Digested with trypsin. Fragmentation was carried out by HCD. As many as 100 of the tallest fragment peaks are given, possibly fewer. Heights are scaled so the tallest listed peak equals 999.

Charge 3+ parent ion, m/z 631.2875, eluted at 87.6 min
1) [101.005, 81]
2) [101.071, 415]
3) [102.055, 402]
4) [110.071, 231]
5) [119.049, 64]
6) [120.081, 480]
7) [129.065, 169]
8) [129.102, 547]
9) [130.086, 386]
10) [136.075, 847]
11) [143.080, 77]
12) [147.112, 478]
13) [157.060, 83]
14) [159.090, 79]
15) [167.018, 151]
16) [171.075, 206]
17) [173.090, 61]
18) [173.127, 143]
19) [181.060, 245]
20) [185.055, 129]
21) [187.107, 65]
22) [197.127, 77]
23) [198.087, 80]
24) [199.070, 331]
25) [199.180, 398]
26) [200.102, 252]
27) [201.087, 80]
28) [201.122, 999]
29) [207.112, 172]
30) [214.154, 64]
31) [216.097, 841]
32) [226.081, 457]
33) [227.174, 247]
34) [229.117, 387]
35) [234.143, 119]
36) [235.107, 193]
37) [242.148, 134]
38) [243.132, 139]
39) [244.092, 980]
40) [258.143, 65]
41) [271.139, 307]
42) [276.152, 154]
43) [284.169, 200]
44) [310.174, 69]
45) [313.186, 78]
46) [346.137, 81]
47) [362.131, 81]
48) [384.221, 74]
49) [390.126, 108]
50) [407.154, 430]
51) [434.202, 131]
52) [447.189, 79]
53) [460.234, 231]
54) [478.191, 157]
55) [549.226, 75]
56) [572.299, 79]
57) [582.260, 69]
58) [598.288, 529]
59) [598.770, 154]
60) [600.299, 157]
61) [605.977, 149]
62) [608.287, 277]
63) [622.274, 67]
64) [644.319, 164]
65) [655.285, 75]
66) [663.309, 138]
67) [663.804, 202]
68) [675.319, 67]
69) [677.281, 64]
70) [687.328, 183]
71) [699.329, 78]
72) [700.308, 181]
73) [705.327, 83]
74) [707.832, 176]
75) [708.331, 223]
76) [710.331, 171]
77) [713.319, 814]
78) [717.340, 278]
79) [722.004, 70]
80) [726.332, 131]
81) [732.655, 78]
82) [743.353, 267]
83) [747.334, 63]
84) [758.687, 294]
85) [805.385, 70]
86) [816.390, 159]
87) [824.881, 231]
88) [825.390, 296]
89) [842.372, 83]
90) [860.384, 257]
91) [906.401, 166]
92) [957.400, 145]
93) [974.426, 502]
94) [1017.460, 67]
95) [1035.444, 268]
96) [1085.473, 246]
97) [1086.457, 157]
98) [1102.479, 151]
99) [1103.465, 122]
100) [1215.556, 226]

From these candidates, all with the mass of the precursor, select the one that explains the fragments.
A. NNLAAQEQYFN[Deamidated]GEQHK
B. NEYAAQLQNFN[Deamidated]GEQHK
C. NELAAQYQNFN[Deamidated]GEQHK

Option B: NEYAAQLQNFN[Deamidated]GEQHK.

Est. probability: 0.99
Fragment ions: 101.071 imm(Q) | 102.055 imm(E) | 110.071 imm(H) | 120.081 imm(F) | 129.102 y1-H2O | 130.086 y1-NH3 | 136.075 imm(Y) | 143.080 internal-AA | 147.112 y1 | 200.102 internal-AQ | 207.112 internal-YA-CO | 214.154 internal-QL-CO | 216.097 a2 | 226.081 b2-H2O | 235.107 internal-YA | 242.148 internal-QL | 244.092 b2 | 271.139 y4++ | 284.169 y2 | 313.186 internal-AQL | 384.221 internal-AAQL | 390.126 b3-NH3 | 407.154 b3 | 434.202 internal-YAAQ | 478.191 b4 | 549.226 b5 | 598.288 y5 | 608.287 y10++ | 663.309 y11-H2O++ | 663.804 y11-NH3++ | 677.281 b6 | 699.329 y12-NH3++ | 707.832 y12++ | 708.331 y12++ isotope | 713.319 y6 | 743.353 y13++ | 824.881 y14++ | 825.390 y14++ isotope | 842.372 y7-H2O | 860.384 y7 | 957.400 y8-NH3 | 974.426 y8 | 1102.479 y9 | 1215.556 y10